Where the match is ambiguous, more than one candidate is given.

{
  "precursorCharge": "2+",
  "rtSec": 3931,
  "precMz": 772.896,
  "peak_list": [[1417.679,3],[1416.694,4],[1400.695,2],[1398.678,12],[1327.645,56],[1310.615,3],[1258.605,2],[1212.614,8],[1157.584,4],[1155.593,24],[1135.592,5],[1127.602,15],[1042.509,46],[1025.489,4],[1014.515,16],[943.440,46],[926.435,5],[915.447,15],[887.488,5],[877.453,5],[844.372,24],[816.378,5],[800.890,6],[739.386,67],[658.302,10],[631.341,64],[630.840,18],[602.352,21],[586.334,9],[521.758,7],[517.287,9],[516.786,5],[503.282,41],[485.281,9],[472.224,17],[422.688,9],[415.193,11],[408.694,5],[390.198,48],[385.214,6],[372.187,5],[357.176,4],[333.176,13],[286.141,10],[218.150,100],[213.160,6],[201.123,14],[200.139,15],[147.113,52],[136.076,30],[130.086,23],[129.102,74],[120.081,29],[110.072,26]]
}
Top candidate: REEGWWVVIGDAK (0.99)
Intensity explained: 68%
Bonds covered: 8 of 12
Protein: U5 small nuclear ribonucleoprotein 200 kDa helicase (Snrnp200, Q6P4T2)
Protein positions: 2060-2072
Precursor neutral mass: 1543.777 Da
Peak assignments:
147.11  y1+
218.15  y2+
333.18  y3+
390.20  y4+
503.28  y5+
602.35  y6+
415.19  b3+
844.37  b6+
422.69  b6++
943.44  b7+
1042.51  b8+
521.76  b8++
1155.59  b9+
1212.61  b10+
1327.65  b11+
1398.68  b12+
129.10  y1-H2O+
130.09  y1-NH3+
200.14  y2-H2O+
201.12  y2-NH3+
372.19  y4-H2O+
1025.49  b8-NH3+
1310.62  b11-NH3+
816.38  a6+
915.45  a7+
1014.52  a8+
1127.60  a9+
213.16  VI internal
286.14  IGD internal
357.18  IGDA internal

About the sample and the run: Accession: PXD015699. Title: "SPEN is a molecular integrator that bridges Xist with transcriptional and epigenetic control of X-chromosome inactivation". Origin (species): Mus musculus. The study asks how the Xist-binding protein SPEN mediates gene silencing during X-chromosome loss of activity in mouse embryos and embryonic stem cells. Proteomics after GFP-trap pull-down from nuclear extracts was used to identify protein partners of SPEN's SPOC domain. Experimental condition: material: nuclear extract; extract: GFP-trap immunoprecipitate. Protein cleavage by trypsin. Acquired on Q Exactive HF-X with HCD.